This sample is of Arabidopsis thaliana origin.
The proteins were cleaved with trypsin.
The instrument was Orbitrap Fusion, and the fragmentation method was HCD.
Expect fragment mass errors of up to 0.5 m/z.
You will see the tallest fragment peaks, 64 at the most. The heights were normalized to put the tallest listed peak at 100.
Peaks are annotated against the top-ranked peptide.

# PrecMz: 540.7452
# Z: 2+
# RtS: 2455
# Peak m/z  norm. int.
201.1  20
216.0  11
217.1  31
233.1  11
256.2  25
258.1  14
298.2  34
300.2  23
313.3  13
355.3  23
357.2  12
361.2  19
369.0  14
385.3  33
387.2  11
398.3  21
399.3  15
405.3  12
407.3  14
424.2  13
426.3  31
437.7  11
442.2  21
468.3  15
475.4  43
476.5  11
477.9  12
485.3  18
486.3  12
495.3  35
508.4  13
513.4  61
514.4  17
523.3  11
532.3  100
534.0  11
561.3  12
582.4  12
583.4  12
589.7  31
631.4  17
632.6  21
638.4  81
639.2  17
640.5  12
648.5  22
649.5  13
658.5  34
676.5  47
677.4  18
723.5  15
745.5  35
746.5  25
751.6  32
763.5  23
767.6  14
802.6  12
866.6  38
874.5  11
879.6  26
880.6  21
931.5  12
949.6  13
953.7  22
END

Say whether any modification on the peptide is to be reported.
No.

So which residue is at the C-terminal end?
Leucine or isoleucine, L/I.

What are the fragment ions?
405.3 y4 | 256.2 b3 | 385.3 b4 | 442.2 b5 | 513.4 b6 | 676.5 b7 | 763.5 b8 | 949.6 b10 | 495.3 b6-18 | 745.5 b8-18 | 874.5 b9-18 | 931.5 b10-18 | 357.2 a4 | 648.5 a7 | 514.4 b6+i | 677.4 b7+i

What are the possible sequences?
SPAEGAYSEGL
Posterior probability: 99%

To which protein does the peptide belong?
(thale cress) hypothetical protein (AN1_LOCUS6189, A0A654EN28), residues 121 to 131; number of other genes with the same peptide: 1.